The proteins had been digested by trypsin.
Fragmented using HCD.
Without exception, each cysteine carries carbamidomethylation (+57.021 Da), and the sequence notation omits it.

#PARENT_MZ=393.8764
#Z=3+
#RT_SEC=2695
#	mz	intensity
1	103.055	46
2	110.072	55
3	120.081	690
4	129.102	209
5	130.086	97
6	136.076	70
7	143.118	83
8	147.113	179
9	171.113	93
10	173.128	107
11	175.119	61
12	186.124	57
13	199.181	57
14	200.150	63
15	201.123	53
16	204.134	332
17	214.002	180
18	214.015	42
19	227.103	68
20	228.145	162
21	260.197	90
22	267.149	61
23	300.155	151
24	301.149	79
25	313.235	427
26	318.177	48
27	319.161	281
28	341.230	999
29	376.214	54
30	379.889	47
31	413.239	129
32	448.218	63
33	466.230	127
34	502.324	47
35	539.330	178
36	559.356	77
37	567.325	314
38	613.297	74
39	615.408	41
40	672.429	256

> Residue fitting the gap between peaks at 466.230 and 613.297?
For a gap of 147.067, the match is phenylalanine (F), with residue mass 147.068.

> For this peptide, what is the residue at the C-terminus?
K = lysine.

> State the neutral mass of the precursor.
Computed: 1178.607 Da. Method: (m/z − 1.00728) × 3.

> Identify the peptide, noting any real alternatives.
RALPEFFN(+0.98)GK, 0.95

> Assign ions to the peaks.
- immonium F, 120.08
- y1-H2O+, 129.10
- y1-NH3+, 130.09
- y1+, 147.11
- y2-H2O+, 186.12
- a2+, 200.15
- y2+, 204.13
- int(PE), 227.10
- b2+, 228.15
- y3-H2O+, 301.15
- a3+, 313.24
- y3+, 319.16
- b3+, 341.23
- y4-H2O+, 448.22
- y4+, 466.23
- a5+, 539.33
- b5+, 567.33
- y5+, 613.30

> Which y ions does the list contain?
y1, y2, y3, y4 and y5.

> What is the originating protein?
SWI/SNF complex subunit SMARCC1 (SMARCC1, Q92922, Homo sapiens), residues 469 to 478; the same sequence is also encoded elsewhere (other genes: 4).

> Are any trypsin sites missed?
Count: 1. Location: after R1.

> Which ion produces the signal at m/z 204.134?
That's y2+ at m/z 204.134, in other words the last 2 residues (GK), charge 1+.